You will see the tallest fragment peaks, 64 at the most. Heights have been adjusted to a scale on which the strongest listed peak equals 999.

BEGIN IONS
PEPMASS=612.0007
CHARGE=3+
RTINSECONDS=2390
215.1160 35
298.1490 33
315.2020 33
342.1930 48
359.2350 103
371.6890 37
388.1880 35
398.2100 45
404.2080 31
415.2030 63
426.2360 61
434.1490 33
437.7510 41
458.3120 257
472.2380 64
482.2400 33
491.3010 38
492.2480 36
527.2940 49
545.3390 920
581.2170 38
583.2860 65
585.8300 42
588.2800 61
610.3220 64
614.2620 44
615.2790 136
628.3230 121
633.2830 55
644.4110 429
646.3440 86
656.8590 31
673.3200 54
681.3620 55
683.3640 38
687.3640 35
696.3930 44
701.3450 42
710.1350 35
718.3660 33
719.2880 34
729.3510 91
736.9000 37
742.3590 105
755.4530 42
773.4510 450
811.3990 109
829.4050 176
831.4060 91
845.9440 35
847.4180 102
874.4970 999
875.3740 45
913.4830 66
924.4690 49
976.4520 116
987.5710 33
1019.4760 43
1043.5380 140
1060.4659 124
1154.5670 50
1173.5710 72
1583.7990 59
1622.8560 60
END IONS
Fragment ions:
  359.2350 y3
  458.3120 y4
  545.3390 y5
  644.4110 y6
  773.4510 y7
  874.4970 y8
  437.7510 y8++
  987.5710 y9
  646.3440 b6
  847.4180 b8
  755.4530 y7-H2O
  585.8300 y11-H2O++
  687.3640 y13-NH3++
  426.2360 b4-H2O
  628.3230 b6-H2O
  742.3590 b7-H2O
  829.4050 b8-H2O
  1043.5380 b10-H2O
  1173.5710 b11-NH3
  315.2020 a3
Suggested sequence: TLQTTTNSITEVSVLAR, firm, 99%
Monoisotopic mass: 1832.9844 Da
Precursor mass error: -2.2 ppm
Intensity explained: 64%
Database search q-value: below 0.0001
Source protein: Hypothetical lipoprotein (Fjoh_1407, A5FK33)
Protein's organism: Flavobacterium johnsoniae
Neutral mass: 1832.980 Da
Residues the ladder does not order: T1-T6, N7-S8, L15-R17

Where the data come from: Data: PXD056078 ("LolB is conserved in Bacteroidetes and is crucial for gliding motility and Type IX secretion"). The sample was prepared from Flavobacterium johnsoniae. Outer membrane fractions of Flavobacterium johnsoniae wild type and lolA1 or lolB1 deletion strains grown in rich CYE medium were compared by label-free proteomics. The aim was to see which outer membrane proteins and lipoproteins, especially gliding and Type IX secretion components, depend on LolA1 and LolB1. Proteins were digested with trypsin. Spectra were acquired on timsTOF Pro.